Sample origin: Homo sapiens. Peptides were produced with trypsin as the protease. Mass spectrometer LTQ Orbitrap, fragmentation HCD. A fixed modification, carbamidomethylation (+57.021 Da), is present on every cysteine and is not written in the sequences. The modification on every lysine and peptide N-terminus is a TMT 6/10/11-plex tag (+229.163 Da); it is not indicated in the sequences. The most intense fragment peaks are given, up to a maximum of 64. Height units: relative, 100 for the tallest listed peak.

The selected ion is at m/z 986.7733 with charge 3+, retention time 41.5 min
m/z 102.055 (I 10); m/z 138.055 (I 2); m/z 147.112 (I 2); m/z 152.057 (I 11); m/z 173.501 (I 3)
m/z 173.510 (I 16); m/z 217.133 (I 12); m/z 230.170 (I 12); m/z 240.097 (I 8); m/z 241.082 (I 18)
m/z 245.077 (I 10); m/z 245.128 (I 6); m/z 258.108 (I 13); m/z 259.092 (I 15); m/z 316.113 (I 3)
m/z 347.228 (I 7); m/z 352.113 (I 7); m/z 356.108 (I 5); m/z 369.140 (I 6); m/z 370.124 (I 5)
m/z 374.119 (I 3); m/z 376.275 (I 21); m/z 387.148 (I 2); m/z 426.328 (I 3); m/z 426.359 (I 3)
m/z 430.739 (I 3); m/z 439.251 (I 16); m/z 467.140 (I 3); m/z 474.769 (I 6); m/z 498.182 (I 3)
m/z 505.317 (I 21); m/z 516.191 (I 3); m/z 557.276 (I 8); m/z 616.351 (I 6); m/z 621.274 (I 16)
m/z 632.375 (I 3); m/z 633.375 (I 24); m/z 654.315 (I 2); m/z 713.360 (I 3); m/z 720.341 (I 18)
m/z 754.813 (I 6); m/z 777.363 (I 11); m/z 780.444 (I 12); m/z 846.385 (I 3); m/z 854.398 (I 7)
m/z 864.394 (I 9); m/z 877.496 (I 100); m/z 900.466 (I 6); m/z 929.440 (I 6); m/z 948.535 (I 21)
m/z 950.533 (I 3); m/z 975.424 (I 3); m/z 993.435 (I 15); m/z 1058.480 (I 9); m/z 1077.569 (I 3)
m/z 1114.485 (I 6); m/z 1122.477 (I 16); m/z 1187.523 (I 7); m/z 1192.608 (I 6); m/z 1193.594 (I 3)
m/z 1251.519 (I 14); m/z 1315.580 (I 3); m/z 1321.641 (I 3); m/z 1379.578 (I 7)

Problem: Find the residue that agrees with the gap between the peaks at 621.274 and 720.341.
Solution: Observed 99.067, residue mass 99.068, matched to valine (V).

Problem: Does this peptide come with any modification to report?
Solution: Yes, record oxidation on M1.

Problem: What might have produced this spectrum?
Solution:
1. M(ox)EDVGSEEEQEEEDEAPFQEK	0.99

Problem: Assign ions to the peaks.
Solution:
376.275  y1
505.317  y2
633.375  y3
780.444  y4
877.496  y5
439.251  y5^2
948.535  y6
474.769  y6^2
1077.569  y7
1192.608  y8
1321.641  y9
854.398  y12^2
621.274  b3
720.341  b4
777.363  b5
864.394  b6
993.435  b7
1122.477  b8
1251.519  b9
1379.578  b10
616.351  y3-NH3
430.739  y5-NH3^2
557.276  b3-CH4SO
713.360  b5-CH4SO
846.385  b6-H2O
929.440  b7-CH4SO
975.424  b7-H2O
1058.480  b8-CH4SO
1187.523  b9-CH4SO
1315.580  b10-CH4SO
217.133  int(PF-CO)
240.097  int(EQ-H2O)
241.082  int(EE-H2O)
245.077  int(ED)
245.128  int(PF)
258.108  int(EQ)
259.092  int(EE)
316.113  int(DEA)
356.108  int(EED-H2O)
369.140  int(EEQ-H2O)
374.119  int(EED)
387.148  int(EEQ)
516.191  int(EEEQ)
102.055  imm(E)
230.170  intact tag

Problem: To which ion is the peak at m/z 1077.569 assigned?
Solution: That peak, m/z 1077.569, is y7: the last 7 residues (EAPFQEK), charge 1+.

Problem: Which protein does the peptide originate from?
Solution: Nuclear ubiquitous casein and cyclin-dependent kinase substrate 1 (NUCKS1, Q9H1E3), residues 108 to 128.